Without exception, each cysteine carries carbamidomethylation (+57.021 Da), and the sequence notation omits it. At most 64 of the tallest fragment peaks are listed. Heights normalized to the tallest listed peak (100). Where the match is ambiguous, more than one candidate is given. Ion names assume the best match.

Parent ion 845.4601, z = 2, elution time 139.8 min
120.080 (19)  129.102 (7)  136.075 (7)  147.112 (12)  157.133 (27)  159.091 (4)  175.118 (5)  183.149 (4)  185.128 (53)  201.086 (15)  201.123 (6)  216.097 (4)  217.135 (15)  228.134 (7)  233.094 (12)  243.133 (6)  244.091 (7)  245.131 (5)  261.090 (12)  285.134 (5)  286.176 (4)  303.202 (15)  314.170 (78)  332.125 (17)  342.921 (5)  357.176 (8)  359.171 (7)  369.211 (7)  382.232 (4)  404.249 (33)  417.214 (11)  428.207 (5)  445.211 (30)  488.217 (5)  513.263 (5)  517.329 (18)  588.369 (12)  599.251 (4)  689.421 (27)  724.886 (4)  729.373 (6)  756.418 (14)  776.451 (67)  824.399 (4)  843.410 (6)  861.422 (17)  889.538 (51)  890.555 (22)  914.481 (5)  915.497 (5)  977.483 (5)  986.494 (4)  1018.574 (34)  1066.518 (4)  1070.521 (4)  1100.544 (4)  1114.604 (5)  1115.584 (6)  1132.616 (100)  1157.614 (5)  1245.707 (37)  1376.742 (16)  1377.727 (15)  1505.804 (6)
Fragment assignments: y1-H2O (129.102); y1 (147.112); a2 (157.133); b2 (185.128); int. AE (201.086); int. LS (201.123); int. NE-CO (216.097); int. MI-CO (217.135); int. IN (228.134); int. EM-CO (233.094); int. EL (243.133); int. NE (244.091); int. MI (245.131); int. EM (261.090); a3 (286.176); y3 (303.202); b3 (314.170); int. AEM (332.125); int. INE (357.176); int. MIN (359.171); y4 (404.249); a4 (417.214); b4 (445.211); int. EMIN (488.217); y5 (517.329); y6 (588.369); y7 (689.421); y8 (776.451); y9 (889.538); y10 (1018.574); y11-H2O (1114.604); y11-NH3 (1115.584); y11 (1132.616); y12 (1245.707); y13 (1376.742); y14 (1505.804)
Assignment: LAEMINELSTALTGVK, confident, 99%
Formula: C73H128N18O25S | Error: +2.2 ppm | Protein match: TMED2 (MEDL_67900, A0A8S3VIF2) | Protein's organism: Mytilus edulis | Neutral mass: 1688.906 Da

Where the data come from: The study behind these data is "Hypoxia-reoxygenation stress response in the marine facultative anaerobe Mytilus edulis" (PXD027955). The sample comes from Mytilus edulis. Experimental condition: material: digestive gland mitochondria; extract: phosphoprotein enrichment; treatment: hypoxia-reoxygenation (10 min anoxia, 15 min reoxygenation). Proteins were subjected to digestion with trypsin. MS used: Q Exactive.